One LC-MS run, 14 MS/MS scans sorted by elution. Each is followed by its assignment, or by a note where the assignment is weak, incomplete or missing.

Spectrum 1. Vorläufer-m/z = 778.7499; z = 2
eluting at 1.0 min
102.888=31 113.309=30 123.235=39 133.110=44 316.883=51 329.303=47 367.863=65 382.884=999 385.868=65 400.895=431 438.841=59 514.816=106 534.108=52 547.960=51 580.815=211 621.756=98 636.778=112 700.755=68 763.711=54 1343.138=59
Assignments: nothing assigned
Possible peptides: unidentified
Precursor neutral mass: 1555.485 Da

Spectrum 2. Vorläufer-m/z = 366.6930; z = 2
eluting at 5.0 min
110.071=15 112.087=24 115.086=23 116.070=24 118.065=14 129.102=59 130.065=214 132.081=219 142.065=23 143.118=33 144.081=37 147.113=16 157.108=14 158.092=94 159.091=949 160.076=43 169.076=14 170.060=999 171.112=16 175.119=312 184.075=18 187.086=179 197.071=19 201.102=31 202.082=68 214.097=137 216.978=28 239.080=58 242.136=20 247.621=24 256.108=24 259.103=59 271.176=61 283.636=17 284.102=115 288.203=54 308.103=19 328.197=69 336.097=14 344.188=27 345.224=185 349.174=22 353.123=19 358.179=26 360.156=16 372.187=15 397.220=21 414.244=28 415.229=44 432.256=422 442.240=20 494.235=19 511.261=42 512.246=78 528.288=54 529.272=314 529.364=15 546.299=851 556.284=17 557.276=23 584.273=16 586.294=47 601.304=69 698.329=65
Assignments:
159.091  immonium W
546.299  y6
432.256  y4
529.272  y6-NH3
175.119  y1
345.224  y3
158.092  y1-NH3
328.197  y3-NH3
202.082  internal GGS
528.288  y6-H2O
415.229  y4-NH3
143.118  internal LG-CO
414.244  y4-H2O
358.179  parent-NH3 2+
112.087  immonium R-NH3
171.112  internal LG
157.108  y1-H2O
Possible peptides:
  WGGSLGR, uncertain
  WGGSGLR, outside chance
These differ by one swap of neighbours.
Precursor neutral mass: 731.371 Da

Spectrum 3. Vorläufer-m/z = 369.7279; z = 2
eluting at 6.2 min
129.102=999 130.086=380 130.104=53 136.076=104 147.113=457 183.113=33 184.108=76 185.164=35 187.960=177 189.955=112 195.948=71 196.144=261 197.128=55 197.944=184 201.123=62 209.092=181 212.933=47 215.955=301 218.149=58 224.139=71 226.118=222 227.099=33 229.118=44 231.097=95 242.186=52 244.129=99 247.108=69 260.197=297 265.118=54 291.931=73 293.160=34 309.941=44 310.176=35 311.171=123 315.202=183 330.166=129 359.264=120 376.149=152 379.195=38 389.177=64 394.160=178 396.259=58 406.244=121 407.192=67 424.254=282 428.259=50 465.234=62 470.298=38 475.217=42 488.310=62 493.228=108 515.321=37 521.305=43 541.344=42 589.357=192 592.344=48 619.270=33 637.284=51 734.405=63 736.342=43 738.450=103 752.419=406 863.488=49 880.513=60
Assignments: nothing assigned
Possible peptides: none found
Precursor neutral mass: 737.441 Da
Several fragments fit a peptide of similar m/z: IDKYTEVLK [z=3] - y1 147.113, b2 229.118, y2 260.197, y3 359.264, y4 488.310, y5 589.357, y6 752.419, y7 880.513

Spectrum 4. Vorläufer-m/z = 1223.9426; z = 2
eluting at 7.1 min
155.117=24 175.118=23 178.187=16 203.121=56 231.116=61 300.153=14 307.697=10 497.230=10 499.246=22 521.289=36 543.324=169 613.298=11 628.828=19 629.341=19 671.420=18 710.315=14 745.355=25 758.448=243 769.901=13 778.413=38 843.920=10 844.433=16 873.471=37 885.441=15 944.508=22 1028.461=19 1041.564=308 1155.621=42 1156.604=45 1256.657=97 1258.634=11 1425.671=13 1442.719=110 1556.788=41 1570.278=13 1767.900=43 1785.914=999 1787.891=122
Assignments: nothing assigned
Possible peptides: no confident match
Precursor neutral mass: 2445.871 Da

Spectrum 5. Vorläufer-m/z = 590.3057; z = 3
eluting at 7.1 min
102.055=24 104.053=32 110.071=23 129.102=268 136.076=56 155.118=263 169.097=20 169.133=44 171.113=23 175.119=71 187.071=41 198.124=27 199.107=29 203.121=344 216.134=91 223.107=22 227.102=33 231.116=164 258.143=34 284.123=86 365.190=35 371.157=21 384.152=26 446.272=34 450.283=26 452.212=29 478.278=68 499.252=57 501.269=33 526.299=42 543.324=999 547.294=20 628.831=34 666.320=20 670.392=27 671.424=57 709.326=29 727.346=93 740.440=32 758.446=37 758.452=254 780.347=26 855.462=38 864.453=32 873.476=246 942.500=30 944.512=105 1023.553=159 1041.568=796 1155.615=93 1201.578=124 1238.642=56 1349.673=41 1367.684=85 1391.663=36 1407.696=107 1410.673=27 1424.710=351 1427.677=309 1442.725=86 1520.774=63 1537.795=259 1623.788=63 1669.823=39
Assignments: nothing assigned
Possible peptides: none found
Precursor neutral mass: 1767.895 Da

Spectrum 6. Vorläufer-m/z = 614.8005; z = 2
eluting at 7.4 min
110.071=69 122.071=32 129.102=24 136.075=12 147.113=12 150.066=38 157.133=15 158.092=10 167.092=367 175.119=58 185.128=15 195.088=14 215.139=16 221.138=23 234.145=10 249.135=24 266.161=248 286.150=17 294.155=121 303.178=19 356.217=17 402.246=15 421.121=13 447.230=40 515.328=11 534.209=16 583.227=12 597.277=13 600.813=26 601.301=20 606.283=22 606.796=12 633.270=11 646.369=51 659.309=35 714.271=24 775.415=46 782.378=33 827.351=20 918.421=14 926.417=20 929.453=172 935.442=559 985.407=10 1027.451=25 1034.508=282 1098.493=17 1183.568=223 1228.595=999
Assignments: nothing assigned
Possible peptides: no peptide assigned
Precursor neutral mass: 1227.586 Da

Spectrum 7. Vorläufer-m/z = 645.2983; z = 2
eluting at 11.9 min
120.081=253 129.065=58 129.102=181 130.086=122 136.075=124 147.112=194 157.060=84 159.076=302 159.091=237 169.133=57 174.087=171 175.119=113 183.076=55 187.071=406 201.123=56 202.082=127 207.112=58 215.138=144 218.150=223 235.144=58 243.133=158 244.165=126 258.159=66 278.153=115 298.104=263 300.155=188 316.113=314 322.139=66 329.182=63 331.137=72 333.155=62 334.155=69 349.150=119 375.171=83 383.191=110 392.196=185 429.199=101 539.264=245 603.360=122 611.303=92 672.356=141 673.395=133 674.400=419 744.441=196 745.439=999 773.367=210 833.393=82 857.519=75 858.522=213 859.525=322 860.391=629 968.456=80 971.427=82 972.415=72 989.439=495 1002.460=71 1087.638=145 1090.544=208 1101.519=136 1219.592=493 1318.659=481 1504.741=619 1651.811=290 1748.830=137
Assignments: nothing assigned
Possible peptides: none found
Precursor neutral mass: 1288.582 Da

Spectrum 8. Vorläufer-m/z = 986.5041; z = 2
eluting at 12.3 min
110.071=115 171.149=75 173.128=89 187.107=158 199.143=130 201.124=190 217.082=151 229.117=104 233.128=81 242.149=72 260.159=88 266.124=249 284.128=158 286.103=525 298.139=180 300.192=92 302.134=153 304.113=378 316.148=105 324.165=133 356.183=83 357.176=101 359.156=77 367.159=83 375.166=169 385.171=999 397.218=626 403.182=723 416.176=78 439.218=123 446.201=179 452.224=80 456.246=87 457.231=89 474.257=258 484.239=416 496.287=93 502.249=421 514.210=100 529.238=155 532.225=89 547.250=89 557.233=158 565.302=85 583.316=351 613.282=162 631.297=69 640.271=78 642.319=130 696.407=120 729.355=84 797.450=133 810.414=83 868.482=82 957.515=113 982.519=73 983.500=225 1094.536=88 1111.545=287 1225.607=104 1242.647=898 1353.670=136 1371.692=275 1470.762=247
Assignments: nothing assigned
Possible peptides: no peptide assigned
Precursor neutral mass: 1970.994 Da

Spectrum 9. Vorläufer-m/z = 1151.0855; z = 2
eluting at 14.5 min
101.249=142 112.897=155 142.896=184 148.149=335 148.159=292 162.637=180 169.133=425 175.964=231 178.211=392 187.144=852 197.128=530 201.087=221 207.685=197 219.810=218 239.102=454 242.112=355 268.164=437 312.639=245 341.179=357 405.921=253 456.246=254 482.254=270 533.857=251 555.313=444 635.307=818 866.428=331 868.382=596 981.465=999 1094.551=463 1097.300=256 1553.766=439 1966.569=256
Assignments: nothing assigned
Possible peptides: no reliable match
Precursor neutral mass: 2300.156 Da

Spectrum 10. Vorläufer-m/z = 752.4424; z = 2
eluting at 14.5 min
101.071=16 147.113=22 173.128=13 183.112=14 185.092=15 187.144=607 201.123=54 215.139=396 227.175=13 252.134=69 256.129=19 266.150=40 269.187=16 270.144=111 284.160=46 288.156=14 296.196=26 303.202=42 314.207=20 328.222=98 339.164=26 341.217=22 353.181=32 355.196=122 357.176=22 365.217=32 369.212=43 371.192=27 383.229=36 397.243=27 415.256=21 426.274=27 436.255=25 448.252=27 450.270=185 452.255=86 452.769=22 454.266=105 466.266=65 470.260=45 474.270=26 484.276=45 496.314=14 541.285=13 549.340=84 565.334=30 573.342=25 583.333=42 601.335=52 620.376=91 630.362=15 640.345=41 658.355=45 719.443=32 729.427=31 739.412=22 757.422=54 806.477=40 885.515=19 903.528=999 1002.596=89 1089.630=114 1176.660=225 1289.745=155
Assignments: nothing assigned
Possible peptides: not identified
Precursor neutral mass: 1502.870 Da

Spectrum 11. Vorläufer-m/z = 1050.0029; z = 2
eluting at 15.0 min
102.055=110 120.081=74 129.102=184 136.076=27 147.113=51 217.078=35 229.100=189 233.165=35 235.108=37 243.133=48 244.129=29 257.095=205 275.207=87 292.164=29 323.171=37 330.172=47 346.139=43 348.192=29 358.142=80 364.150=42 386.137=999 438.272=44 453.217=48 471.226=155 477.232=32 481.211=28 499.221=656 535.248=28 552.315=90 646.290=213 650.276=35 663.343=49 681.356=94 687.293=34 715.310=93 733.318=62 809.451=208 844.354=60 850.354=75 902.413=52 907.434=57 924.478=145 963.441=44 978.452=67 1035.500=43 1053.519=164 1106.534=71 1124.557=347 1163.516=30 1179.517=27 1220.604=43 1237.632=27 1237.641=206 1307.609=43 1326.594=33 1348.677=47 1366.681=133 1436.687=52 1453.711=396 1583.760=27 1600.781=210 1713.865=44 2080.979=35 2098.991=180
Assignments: nothing assigned
Possible peptides: unassigned
Precursor neutral mass: 2097.991 Da

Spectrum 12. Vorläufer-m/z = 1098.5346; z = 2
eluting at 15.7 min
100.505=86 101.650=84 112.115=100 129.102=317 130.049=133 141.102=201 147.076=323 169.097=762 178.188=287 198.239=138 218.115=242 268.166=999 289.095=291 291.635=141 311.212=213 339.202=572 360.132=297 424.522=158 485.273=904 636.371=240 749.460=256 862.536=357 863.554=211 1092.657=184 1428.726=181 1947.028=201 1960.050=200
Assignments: nothing assigned
Possible peptides: none found
Precursor neutral mass: 2195.055 Da

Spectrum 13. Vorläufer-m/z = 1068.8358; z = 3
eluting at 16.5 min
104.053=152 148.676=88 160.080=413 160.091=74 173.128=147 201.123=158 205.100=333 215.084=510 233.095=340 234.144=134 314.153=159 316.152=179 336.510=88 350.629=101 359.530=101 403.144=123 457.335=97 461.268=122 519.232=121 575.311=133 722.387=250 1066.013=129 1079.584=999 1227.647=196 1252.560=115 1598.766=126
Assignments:
1079.584  y9
215.084  b2-H2O
233.095  b2
205.100  a2
722.387  y6
316.152  internal TVD
314.153  b3-H2O
201.123  internal TV
104.053  immonium M
173.128  internal TV-CO
234.144  y2
575.311  y5
403.144  internal DASE
461.268  y4
519.232  internal FSHF
Possible peptides:
  MTVDASENVQC[Carbamidomethyl]C[Carbamidomethyl]VIFSHFPFIFNNLSK, uncertain
Precursor neutral mass: 3203.486 Da

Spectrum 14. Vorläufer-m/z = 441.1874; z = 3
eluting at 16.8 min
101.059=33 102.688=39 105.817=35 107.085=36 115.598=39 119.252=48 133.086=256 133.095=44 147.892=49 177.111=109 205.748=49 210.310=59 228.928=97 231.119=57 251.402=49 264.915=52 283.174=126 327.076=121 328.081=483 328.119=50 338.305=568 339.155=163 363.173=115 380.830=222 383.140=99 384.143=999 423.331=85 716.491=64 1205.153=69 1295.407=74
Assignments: nothing assigned
Possible peptides: unassigned
Precursor neutral mass: 1320.540 Da

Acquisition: Cell lysates digested, peptides fractionated into many fractions (possibly stable isotope labelled), analysed by LC-MS/MS on an Orbitrap Fusion Lumos; reanalysed with MaxQuant. Proteolysis was carried out with trypsin. Instrument: Orbitrap Fusion Lumos.